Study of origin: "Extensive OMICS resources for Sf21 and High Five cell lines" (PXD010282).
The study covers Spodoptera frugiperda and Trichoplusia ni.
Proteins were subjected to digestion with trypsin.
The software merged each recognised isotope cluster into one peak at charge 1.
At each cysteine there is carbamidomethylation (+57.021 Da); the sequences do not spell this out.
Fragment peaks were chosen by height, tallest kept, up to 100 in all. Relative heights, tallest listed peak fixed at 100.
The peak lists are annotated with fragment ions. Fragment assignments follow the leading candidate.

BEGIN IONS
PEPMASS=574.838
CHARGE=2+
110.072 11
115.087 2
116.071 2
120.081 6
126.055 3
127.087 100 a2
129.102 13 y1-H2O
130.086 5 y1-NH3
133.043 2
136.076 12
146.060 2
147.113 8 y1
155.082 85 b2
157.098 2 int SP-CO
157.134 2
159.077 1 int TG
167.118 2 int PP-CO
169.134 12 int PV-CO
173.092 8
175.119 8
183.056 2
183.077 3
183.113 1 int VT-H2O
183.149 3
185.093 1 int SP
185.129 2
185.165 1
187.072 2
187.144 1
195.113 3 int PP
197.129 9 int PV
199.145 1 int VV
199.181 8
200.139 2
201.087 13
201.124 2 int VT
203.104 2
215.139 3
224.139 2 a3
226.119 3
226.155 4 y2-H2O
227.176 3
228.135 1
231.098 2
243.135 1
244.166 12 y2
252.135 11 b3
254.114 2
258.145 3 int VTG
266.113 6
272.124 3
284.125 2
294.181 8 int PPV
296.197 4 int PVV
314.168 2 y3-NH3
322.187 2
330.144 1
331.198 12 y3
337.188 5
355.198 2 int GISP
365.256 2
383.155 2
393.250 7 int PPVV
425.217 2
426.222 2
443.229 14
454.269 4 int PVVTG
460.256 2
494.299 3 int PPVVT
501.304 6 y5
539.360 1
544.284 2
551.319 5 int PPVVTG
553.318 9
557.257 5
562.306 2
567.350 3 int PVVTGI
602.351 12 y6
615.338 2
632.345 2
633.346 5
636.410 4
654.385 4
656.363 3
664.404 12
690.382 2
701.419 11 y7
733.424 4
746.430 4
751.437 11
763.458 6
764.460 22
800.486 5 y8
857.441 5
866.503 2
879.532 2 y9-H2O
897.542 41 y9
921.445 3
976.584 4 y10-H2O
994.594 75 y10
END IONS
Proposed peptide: GPPPVVTGISPK (99%)
Modified residues: none
Molecular formula: C53H89N13O15
Theoretical neutral mass: 1147.6601 Da
Share of listed intensity explained: 65%
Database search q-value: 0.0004